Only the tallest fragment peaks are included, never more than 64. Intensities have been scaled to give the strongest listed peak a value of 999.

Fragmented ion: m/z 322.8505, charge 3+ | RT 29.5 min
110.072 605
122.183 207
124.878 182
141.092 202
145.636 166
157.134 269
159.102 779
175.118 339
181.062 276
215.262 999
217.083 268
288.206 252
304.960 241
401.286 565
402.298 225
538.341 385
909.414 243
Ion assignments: 110.072 Imm-H; 401.286 y3; 538.341 y4; 175.118 y1; 217.083 a2; 288.206 y2
Matches:
- DEALHLIR	0.99
Modifications: none | Formula: C42H71N13O13 | Monoisotopic mass: 965.5294 Da | Intensity explained: 39% | Bond coverage: 4 of 7 | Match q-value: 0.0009 | Source protein: Uncharacterized protein Rv2226 (Rv2226, P9WLH9) | Residues: 413-420 | Order taken from the database: D1-L4

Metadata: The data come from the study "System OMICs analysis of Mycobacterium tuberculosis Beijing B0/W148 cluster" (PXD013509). Species of origin: Mycobacterium tuberculosis. Sample details: material: cells; medium: Middlebrook 7H9 with OADC; extract: whole-cell lysate, in-gel trypsin digest. The sample was digested using trypsin. MS/MS acquired on Q Exactive.